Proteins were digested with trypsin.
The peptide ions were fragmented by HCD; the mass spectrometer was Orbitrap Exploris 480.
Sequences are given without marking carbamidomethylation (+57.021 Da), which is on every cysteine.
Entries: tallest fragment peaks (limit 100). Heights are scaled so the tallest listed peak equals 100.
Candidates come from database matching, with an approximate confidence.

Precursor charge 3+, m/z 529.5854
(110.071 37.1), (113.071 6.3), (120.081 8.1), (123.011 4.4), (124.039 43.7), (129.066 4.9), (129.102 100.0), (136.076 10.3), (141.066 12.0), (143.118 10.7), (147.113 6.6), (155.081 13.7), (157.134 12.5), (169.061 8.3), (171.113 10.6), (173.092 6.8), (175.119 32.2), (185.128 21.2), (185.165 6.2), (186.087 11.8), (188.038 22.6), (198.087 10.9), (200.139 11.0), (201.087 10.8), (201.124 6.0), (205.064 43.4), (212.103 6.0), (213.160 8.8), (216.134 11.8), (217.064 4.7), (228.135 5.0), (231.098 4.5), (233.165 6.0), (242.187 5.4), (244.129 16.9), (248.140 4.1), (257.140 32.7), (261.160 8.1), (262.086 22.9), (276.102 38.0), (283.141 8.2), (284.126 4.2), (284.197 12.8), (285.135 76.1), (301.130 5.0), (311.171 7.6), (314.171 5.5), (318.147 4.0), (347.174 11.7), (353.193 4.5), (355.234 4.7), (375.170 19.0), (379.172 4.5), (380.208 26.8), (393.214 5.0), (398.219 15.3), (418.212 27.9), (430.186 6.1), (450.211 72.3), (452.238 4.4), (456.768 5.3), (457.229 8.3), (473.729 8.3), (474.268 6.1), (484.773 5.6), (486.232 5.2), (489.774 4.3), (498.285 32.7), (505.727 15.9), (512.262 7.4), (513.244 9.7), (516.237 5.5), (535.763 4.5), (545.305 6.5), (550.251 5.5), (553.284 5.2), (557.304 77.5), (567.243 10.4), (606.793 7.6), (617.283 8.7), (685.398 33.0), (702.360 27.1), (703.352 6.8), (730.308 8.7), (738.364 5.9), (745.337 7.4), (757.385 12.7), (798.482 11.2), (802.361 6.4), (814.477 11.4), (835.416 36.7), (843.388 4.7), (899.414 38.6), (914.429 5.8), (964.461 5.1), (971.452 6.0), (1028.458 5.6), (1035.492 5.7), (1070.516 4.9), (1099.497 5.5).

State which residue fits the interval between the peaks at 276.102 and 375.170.
The peaks are 99.068 apart, matching valine (V) with residue mass 99.068.

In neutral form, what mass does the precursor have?
1585.734 Da = 3 × (m/z − 1.00728).

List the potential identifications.
GM[Oxidation]AVLAEPGQTHGM[Oxidation]R
Assignment confidence: very high, 99%

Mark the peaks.
y1	175.119
y3	379.172
y4	516.237
y5	617.283
y6	745.337
y7	802.361
y8	899.414
y8 2+	450.211
y9	1028.458
y10	1099.497
y10 2+	550.251
y11 2+	606.793
b2	205.064
b3	276.102
b4	375.170
y4-CH4SO	452.238
y5-CH4SO	553.284
y7-CH4SO	738.364
y8-CH4SO	835.416
y8-CH4SO 2+	418.212
y9-CH4SO	964.461
y9-H2O 2+	505.727
y10-CH4SO	1035.492
b2-CH4SO	141.066
b3-CH4SO	212.103
b4-CH4SO	311.171
a4	347.174
internal PGQ	283.141
internal EPG	284.126
internal AVL	284.197
internal LAE	314.171
internal M[Oxidation]AV	318.147
internal AVLA	355.234
imm(H)	110.071

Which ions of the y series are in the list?
y1, y3, y4, y5, y6, y7, y8, y9, y10 and y11.

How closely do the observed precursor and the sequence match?
We calculate m/z 529.5853, so the error is +0.2 ppm.